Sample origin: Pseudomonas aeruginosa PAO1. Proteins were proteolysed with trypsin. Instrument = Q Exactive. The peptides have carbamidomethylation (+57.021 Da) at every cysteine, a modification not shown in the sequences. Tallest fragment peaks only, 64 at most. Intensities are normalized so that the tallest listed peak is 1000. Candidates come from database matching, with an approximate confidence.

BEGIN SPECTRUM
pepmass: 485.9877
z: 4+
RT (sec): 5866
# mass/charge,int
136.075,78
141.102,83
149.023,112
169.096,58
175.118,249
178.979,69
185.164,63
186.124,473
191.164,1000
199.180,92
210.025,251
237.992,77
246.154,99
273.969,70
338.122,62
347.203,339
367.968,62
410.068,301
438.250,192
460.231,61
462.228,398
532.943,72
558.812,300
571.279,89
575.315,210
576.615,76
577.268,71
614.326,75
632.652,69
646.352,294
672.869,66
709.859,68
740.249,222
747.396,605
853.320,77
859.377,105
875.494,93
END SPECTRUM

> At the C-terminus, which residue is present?
Residue: arginine (R).

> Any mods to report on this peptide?
No.

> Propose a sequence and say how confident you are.
  NVDGHDADEIKTAIDTAR | confident

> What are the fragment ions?
y1 (175.118); y2 (246.154); y3 (347.203); y4 (462.228); y5 (575.315); y6 (646.352); y7 (747.396); y8 (875.494); y8^2+ (438.250); y13^2+ (709.859); y16^3+ (576.615); a2 (186.124)

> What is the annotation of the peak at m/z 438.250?
m/z 438.250 is assigned as y8^2+, that is, the last 8 residues (KTAIDTAR), charge 2+.